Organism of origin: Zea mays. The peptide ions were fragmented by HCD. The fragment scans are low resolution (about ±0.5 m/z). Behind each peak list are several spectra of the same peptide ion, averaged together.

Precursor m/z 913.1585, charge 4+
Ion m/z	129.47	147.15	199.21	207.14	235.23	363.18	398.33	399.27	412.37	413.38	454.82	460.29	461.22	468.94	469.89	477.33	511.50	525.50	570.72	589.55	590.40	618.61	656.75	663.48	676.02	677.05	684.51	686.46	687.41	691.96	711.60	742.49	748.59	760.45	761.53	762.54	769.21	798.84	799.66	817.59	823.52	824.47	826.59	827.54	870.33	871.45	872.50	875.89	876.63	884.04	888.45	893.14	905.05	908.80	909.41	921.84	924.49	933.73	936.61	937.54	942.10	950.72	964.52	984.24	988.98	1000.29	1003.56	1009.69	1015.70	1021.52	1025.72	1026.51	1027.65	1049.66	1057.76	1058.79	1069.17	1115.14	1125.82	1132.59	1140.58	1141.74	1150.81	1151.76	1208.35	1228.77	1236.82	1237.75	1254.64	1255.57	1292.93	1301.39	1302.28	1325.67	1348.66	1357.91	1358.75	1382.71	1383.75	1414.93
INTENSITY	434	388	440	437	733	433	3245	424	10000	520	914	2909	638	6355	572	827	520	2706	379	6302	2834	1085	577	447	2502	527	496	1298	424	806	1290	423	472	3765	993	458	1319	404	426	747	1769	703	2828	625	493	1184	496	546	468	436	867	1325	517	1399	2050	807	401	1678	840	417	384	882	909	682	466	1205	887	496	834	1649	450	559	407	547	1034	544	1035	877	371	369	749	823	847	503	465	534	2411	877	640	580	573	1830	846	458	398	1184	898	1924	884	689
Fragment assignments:
y1 147.15
b7 2+ 412.37
b4 460.29
b4 isotope 461.22
b8 2+ 468.94
y4 477.33
b9 2+ 525.50
b11 2+ 618.61
b12 2+ 676.02
b6 686.46
b6 isotope 687.41
y13 2+ 691.96
b13 2+ 711.60
y7-H2O 742.49
y14 2+ 748.59
y7 760.45
y7 isotope 761.53
b14 2+ 769.21
b7 823.52
b7 isotope 824.47
b15 2+ 826.59
y8-NH3 871.45
y8-NH3 isotope 872.50
y8 888.45
y17 2+ 893.14
p-H2O 4+ 908.80
b26 3+ 921.84
b17 2+ 933.73
b8 936.61
b8 isotope 937.54
y18 2+ 950.72
b27 3+ 964.52
b18 2+ 984.24
y19 2+ 1000.29
y9 1003.56
b9 1049.66
y20 2+ 1057.76
b20-H2O 2+ 1069.17
y21 2+ 1115.14
y10 1140.58
y22-H2O 2+ 1141.74
y22 2+ 1150.81
y23 2+ 1208.35
y24 2+ 1236.82
y11 1254.64
y11 isotope 1255.57
y25 2+ 1301.39
y12 1325.67
y26 2+ 1357.91
y13 1382.71
y13 isotope 1383.75
Matches:
1. RSTDEPHLLEGDADDVDTSTIGANHDQPGENSEK	very strong, 99%
PTMs: none | Formula: C147H229N45O64 | Theoretical neutral mass: 3648.6048 Da | Matched intensity: 65% | Backbone bonds with an ion: 24 of 33 | Residues the ladder does not order: R1-D4, E5-P6, S19-T20, P28-E30, N31-E33